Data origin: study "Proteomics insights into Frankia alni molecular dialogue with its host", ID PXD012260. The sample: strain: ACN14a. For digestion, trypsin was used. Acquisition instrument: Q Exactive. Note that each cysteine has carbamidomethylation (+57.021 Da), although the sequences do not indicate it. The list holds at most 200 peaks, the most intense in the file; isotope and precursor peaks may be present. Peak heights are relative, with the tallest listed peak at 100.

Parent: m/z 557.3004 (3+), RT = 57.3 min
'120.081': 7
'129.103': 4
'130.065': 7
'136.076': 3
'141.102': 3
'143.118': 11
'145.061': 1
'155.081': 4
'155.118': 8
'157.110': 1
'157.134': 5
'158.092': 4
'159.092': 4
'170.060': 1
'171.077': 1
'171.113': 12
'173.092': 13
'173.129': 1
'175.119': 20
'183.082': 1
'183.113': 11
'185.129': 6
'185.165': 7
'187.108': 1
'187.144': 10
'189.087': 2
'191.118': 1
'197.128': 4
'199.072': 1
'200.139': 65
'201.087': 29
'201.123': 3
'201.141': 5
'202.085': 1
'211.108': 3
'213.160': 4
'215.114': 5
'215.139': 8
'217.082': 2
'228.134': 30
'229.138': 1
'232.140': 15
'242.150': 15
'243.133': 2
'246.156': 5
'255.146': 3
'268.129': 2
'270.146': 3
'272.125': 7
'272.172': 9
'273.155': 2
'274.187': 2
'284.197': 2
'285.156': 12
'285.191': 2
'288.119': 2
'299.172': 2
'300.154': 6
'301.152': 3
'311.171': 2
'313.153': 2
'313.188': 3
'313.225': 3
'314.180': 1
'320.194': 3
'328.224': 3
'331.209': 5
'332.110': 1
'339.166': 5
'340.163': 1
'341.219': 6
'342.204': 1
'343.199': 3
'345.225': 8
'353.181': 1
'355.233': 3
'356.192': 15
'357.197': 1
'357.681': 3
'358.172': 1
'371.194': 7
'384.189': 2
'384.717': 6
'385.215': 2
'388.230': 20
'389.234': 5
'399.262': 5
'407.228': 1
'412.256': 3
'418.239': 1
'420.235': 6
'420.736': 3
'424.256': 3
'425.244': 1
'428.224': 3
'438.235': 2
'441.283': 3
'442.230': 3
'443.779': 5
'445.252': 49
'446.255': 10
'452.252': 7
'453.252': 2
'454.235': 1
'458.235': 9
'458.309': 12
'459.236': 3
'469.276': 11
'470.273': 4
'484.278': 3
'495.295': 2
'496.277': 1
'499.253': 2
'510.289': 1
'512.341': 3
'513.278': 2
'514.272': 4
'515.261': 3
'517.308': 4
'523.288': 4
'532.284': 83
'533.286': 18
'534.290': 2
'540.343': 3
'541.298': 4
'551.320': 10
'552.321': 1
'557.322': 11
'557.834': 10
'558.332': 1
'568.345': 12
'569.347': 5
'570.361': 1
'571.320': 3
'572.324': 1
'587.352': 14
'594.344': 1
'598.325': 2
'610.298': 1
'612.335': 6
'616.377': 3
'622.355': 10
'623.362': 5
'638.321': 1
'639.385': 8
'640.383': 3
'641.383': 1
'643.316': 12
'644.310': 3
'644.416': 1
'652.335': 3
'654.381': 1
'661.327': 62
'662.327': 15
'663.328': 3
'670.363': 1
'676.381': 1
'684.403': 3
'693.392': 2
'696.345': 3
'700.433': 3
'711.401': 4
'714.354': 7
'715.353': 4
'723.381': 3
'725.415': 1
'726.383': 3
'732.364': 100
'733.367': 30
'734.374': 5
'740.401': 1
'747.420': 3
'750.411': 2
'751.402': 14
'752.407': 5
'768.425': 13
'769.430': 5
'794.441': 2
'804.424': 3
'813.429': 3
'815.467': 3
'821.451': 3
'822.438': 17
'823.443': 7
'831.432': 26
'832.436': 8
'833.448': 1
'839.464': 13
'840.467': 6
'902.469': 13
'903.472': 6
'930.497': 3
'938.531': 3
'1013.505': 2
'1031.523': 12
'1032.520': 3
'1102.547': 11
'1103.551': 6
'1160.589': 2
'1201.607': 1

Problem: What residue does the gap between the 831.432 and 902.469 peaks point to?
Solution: Delta = 71.037; match: alanine (A) (residue mass 71.037).

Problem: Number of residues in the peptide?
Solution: Residue count: 18.

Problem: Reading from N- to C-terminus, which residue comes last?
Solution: Arginine, written R.

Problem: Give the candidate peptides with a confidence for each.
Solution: NLGALVAEAVAESGGVGR, 0.99

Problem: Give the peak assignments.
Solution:
  143.118 int(LG-CO)
  145.061 int(SG)
  157.110 y1-H2O
  157.134 int(AL-CO)
  158.092 y1-NH3
  171.113 int(LG)
  173.092 int(AE-CO)
  175.119 y1
  185.129 int(AL)
  185.165 int(LV-CO)
  189.087 int(ES-CO)
  199.072 int(ES-H2O)
  200.139 a2
  201.087 int(AE)
  201.141 a2 13C
  211.108 b2-NH3
  213.160 int(LV)
  215.114 y2-NH3
  217.082 int(ES)
  228.134 b2
  229.138 b2 13C
  232.140 y2
  242.150 int(LGA)
  268.129 b3-NH3
  272.125 int(AEA)
  284.197 int(ALV)
  285.156 b3
  288.119 int(AES)
  300.154 int(VAE)
  301.152 int(SGGV)
  314.180 y3-NH3
  331.209 y3
  339.166 b4-NH3
  341.219 int(GALV)
  355.233 int(LGAL)
  356.192 b4
  357.197 b4 13C
  357.681 y8-H2O^2
  358.172 y8-NH3^2
  371.194 int(VAEA)
  388.230 y4
  389.234 y4 13C
  428.224 y5-NH3
  441.283 a5
  445.252 y5
  446.255 y5 13C
  452.252 b5-NH3
  453.252 b5-NH3 13C
  469.276 b5
  514.272 y6-H2O
  515.261 y6-NH3
  532.284 y6
  533.286 y6 13C
  534.290 y6 13C2
  551.320 b6-NH3
  552.321 b6-NH3 13C
  568.345 b6
  569.347 b6 13C
  622.355 b7-NH3
  623.362 b7-NH3 13C
  639.385 b7
  640.383 b7 13C
  643.316 y7-H2O
  661.327 y7
  662.327 y7 13C
  663.328 y7 13C2
  714.354 y8-H2O
  715.353 y8-H2O 13C
  732.364 y8
  733.367 y8 13C
  734.374 y8 13C2
  750.411 b8-H2O
  751.402 b8-NH3
  752.407 b8-NH3 13C
  768.425 b8
  769.430 b8 13C
  813.429 y9-H2O
  821.451 b9-H2O
  822.438 b9-NH3
  823.443 b9-NH3 13C
  831.432 y9
  832.436 y9 13C
  839.464 b9
  840.467 b9 13C
  902.469 y10
  903.472 y10 13C
  938.531 b10
  1013.505 y11-H2O
  1102.547 y12
  1103.551 y12 13C
  1201.607 y13
Apparently also in the isolation window: TLLAIETDDLELVAR/3 at m/z 557.98, with b2 215.139, y2 246.156, b3 328.224, y3 345.225, b4 399.262, y4 458.309, b5 512.341, y5 587.352, b6 641.383, y6 700.433, y7 815.467